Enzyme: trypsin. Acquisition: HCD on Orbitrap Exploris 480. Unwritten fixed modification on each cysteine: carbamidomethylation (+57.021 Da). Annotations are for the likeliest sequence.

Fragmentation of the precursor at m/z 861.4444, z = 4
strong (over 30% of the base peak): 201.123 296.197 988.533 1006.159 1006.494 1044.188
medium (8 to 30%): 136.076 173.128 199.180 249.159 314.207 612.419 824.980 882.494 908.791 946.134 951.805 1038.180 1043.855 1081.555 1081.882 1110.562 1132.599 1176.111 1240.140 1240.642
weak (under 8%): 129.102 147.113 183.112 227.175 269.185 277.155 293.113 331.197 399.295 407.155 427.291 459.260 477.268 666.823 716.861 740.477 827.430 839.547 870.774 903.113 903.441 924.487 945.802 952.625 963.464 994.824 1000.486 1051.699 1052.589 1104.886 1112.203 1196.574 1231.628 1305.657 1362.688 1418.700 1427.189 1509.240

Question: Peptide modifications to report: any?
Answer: No, none.

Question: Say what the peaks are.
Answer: y1-H2O at 129.102, Imm-Y at 136.076, y1 at 147.113, a2 at 173.128, b2-H2O at 183.112, int IL-CO at 199.180, b2 at 201.123, int IL at 227.175, int LY-CO at 249.159, int LY at 277.155, int YE at 293.113, b3-H2O at 296.197, b3 at 314.207, a4 at 399.295, int YEN at 407.155, b4 at 427.291, int SILY at 477.268, y5 at 612.419, y6 at 740.477, y13++ at 824.980, y7 at 839.547, y21+++ at 870.774, y14++ at 882.494, y22+++ at 908.791, y23+++ at 951.805, y8 at 952.625, y16++ at 988.533, y24+++ at 1006.159, y24+++ 13C at 1006.494, y25+++ at 1043.855, y25+++ 13C at 1044.188, y9 at 1051.699, y17++ at 1052.589, y26+++ at 1081.555, y26+++ 13C at 1081.882, y27+++ at 1110.562, y18++ at 1132.599, y19++ at 1176.111, y20-NH3++ at 1231.628, y20++ at 1240.140, y20++ 13C at 1240.642, y21++ at 1305.657, y22++ at 1362.688, y23-NH3++ at 1418.700

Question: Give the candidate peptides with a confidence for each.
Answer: ISILYENMQSCKPDDYYRDVIVQPVIRK 99%